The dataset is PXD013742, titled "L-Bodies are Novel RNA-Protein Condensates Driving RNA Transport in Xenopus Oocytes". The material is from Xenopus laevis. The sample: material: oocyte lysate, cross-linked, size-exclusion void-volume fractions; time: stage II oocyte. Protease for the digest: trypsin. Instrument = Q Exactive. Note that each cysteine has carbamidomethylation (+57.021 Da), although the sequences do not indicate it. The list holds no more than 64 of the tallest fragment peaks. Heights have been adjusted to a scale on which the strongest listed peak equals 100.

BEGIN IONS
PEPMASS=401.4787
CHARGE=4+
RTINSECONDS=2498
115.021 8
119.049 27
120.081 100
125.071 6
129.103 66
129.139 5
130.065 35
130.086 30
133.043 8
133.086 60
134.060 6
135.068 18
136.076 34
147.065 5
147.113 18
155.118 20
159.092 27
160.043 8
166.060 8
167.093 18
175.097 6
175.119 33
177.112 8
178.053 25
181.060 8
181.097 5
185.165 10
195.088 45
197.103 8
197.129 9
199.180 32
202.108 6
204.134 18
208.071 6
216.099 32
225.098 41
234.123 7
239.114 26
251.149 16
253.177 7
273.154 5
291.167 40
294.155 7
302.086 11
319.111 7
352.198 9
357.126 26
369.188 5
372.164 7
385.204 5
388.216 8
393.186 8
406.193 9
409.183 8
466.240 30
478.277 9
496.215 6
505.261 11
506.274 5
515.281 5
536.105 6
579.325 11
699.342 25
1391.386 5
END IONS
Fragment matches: y1 (147.113), y2 (204.134), y3 (291.167), y4 (406.193), y5 (505.261), y7 (699.342), b2 (239.114), b3 (352.198), b4 (466.240), b5 (579.325), y1-18 (129.103), y1-17 (130.086), y3-18 (273.154), y4-17^2+ (195.088), int. GHV (294.155), int. GHVD (409.183), int. HLNI (478.277)
Assignment: THLNIVIIGHVDSGK
How sure: 0.99
PTMs: none | Molecular formula: C71H119N21O21 | Mass error: -2.0 ppm | Share of listed intensity explained: 33% | Bonds covered: 10 of 14 | Order not fixed by the main ion series: T1-H2, V6-I8, G9-H10